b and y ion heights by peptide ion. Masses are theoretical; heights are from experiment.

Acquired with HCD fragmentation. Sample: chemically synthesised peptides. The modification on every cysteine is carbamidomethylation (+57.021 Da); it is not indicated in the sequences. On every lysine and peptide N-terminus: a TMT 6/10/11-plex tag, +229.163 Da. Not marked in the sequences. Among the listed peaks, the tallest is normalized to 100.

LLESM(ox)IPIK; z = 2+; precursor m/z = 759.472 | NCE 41
343.254	44 <b1>
376.276	45 <y1>
456.338	27 <b2>
489.360	6 <y2>
585.381	29 <b3>
586.413	100 <y3>
672.413	30 <b4>
699.497	9 <y4>
819.448	9 <b5>
932.532	3 <b6>
933.564	1 <y6>

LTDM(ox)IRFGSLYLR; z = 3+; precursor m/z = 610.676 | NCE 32
175.119	83 <y1>
282.679	4 <y4²⁺>
288.203	9 <y2>
343.254	10 <b1>
451.266	7 <y3>
488.278	33 <b6²⁺>
559.329	100 <b3>
562.832	8 <y9²⁺>
564.350	12 <y4>
636.350	67 <y10²⁺>
651.382	8 <y5>
690.381	22 <b10²⁺>
706.364	21 <b4>
708.404	22 <y6>
744.387	12 <y12²⁺>
771.913	44 <b11²⁺>
819.448	7 <b5>
828.455	36 <b12²⁺>
855.472	33 <y7>

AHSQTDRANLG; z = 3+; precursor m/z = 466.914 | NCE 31
189.123	7 <y2>
219.637	24 <b2²⁺>
263.153	9 <b3²⁺>
301.207	19 <b1>
327.182	8 <b4²⁺>
377.706	2 <b5²⁺>
435.219	3 <b6²⁺>
438.266	41 <b2>
513.270	7 <b7²⁺>
525.298	13 <b3>
530.305	7 <y5>
548.788	4 <b8²⁺>
605.810	100 <b9²⁺>
645.331	14 <y6>
653.357	4 <b4>
662.352	2 <b10²⁺>
746.379	54 <y7>
869.431	3 <b6>
874.438	14 <y8>
961.470	9 <y9>